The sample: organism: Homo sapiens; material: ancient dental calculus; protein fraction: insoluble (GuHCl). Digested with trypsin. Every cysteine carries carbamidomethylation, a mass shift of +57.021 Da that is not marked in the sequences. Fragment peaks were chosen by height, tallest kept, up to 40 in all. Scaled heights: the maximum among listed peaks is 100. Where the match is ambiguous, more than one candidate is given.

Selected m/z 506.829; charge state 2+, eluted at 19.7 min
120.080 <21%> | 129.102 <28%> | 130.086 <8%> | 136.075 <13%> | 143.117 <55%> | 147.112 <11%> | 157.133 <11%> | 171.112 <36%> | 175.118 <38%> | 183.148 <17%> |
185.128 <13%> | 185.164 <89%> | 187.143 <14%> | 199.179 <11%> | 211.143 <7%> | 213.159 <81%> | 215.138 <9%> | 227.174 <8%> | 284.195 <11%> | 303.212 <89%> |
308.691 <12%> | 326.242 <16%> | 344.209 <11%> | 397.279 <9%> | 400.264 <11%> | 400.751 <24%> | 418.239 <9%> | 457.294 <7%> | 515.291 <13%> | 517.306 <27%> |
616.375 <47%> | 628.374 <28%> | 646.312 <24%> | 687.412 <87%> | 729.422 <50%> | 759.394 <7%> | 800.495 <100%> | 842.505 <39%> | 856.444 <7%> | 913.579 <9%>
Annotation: y1 = 175.12 | y2 = 303.21 | y3 = 418.24 | y4 = 517.31 | y5 = 616.38 | y5(2+) = 308.69 | y6 = 687.41 | y6(2+) = 344.21 | y7 = 800.50 | y7(2+) = 400.75 | y8 = 913.58 | y8(2+) = 457.29 | b2 = 213.16 | b3 = 326.24 | b4 = 397.28 | a2 = 185.16 | AV-CO internal = 143.12 | LA-CO internal = 157.13 | AV internal = 171.11 | LA internal = 185.13 | LL-CO internal = 199.18 | LL internal = 227.17 | LAV internal = 284.20
Match: VLLAVVDKR, 99%
Modifications: none
Molecular formula: C46H85N13O12
Calculated monoisotopic mass: 1011.6441 Da
Backbone bonds with an ion: 8 of 8
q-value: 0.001
Residues whose order the peaks leave open: none